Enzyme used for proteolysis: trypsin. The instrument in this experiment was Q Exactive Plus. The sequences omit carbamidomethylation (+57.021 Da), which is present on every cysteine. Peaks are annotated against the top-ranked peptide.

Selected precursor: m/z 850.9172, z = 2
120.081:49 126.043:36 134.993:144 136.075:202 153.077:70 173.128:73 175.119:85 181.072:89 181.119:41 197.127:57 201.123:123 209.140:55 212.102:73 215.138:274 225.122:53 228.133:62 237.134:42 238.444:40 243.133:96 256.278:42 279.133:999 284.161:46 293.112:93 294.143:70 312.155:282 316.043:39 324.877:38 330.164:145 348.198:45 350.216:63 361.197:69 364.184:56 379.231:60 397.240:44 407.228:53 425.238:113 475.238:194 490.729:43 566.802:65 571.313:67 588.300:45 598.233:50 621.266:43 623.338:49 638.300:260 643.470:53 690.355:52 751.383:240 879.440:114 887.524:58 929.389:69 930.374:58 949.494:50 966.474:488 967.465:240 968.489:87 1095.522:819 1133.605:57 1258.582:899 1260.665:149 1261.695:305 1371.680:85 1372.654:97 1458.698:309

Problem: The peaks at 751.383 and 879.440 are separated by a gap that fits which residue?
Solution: The residue matching the gap of 128.057 is glutamine (Q), residue mass 128.059.

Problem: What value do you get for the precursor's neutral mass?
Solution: 1699.820 Da; that is (m/z − 1.00728) times 2.

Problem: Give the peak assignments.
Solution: {"136.075": "immonium Y", "173.128": "LS-CO internal", "175.119": "y1", "201.123": "LS internal", "215.138": "a2", "225.122": "b2-H2O", "243.133": "b2", "293.112": "YE internal", "312.155": "b3-H2O", "330.164": "b3", "361.197": "y2", "364.184": "SLY internal", "425.238": "b4-H2O", "475.238": "y3", "588.300": "b5-H2O", "638.300": "y4", "751.383": "y5", "879.440": "y6", "966.474": "y7", "1095.522": "y8", "1258.582": "y9", "1371.680": "y10", "1458.698": "y11"}

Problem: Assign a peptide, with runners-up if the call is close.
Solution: ELSLYESQLYNWR - very strong, 99%

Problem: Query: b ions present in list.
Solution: b2 and b3.

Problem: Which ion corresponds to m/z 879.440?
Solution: The ion observed at m/z 879.440 is y6. It represents the last 6 residues (QLYNWR), charge 1+.

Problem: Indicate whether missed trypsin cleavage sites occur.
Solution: No, none.